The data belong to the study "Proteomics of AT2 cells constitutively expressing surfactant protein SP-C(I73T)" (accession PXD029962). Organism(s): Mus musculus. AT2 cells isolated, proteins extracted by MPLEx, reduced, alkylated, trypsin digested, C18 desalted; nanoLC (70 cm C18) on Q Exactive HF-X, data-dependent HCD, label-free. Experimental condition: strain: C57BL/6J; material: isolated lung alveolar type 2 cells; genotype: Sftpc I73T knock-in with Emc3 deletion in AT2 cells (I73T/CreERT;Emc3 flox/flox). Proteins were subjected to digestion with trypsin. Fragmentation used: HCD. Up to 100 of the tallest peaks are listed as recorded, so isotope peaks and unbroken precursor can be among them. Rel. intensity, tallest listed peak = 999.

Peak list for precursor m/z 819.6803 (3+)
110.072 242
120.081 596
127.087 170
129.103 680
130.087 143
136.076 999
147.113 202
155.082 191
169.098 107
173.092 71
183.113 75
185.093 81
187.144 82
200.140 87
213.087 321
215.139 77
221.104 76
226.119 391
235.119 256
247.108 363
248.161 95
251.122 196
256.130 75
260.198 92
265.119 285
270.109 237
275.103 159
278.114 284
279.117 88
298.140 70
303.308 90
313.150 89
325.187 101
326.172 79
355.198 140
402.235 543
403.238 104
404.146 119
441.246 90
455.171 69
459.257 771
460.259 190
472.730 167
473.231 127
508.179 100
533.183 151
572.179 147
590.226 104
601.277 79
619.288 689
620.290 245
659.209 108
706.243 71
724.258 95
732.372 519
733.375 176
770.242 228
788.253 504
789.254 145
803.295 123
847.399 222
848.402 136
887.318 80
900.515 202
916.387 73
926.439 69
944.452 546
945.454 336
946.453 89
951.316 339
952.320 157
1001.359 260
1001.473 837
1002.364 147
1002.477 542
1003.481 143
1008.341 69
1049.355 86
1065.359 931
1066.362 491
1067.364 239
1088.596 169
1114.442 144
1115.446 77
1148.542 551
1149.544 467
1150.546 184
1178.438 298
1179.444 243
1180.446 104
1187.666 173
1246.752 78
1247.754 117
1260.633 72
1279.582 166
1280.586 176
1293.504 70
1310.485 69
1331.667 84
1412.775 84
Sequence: DM[Oxidation]HGDSEYNIMFGPDIC[Carbamidomethyl]GPGTK - near certain
Formula: C103H153N27O37S3
Mass error: +4.4 ppm
Share of listed intensity explained: 80%
Bonds covered: 16 of 21
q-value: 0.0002
From protein: Calreticulin (Calr, P14211)
Neutral mass: 2456.019 Da
Residues whose order the peaks leave open: D1-D5, P19-G20
What each peak is:
136.076,Y immonium
1065.359,b9
1001.473,y10
459.257,y5
619.288,y6
129.103,y1-H2O
120.081,F immonium
1148.542,y11
944.452,y9
402.235,y4
1002.477,y10+i
732.372,y7
788.253,b7
1066.362,b9+i
1149.544,y11+i
951.316,b8
945.454,y9+i
213.087,int. PD
1178.438,b10
278.114,int. YN
1001.359,b9-CH4SO
620.290,y6+i
1179.444,b10+i
110.072,H immonium
1067.364,b9+2i
270.109,int. GPD
770.242,b7-H2O
847.399,y8
147.113,y1
251.122,int. MF-CO
155.082,int. GP
460.259,y5+i
1150.546,y11+2i
1280.586,y12+i
733.375,y7+i
127.087,int. GP-CO
472.730,y9^2
1279.582,y12
952.320,b8+i
533.183,b9^2
572.179,b5
1002.364,b9-CH4SO+i
789.254,b7+i
1114.442,b10-CH4SO
1003.481,y10+2i
130.087,y1-NH3
848.402,y8+i
473.231,y9^2+i
659.209,b6
403.238,y4+i
1180.446,b10+2i
508.179,b5-CH4SO
724.258,b7-CH4SO
248.161,y2
441.246,y5-H2O
313.150,int. GPGT
946.453,y9+2i
279.117,int. MF
185.093,int. PD-CO
887.318,b8-CH4SO
601.277,y6-H2O
326.172,int. PDI
1115.446,b10-CH4SO+i
256.130,int. PGT
926.439,y9-H2O